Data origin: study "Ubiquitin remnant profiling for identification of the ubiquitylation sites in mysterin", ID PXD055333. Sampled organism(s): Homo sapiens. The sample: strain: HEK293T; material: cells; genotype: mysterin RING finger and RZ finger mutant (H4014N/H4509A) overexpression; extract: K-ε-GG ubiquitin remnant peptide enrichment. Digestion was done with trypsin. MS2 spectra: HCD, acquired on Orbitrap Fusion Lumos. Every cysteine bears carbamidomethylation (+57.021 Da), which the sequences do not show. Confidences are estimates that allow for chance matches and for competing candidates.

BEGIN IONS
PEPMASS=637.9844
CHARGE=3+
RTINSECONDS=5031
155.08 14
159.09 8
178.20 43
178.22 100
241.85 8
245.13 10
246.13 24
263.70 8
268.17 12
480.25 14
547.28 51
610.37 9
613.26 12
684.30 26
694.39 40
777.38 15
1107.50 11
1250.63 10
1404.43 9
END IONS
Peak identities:
mz,ion
547.28,y5
777.38,y7
155.08,b2
268.17,b3
First choice: GPLMMYISK(gg)MVPTSDK
How sure: 0.90
Alternatives: nothing close
Modified residues: a diglycine remnant of ubiquitin on K9
Molecular formula: C83H138N20O25S3
Precursor error: +0.5 ppm
Bonds covered: 4 of 15
Source protein: Elongation factor 2 (EEF2, P13639)
Species: Homo sapiens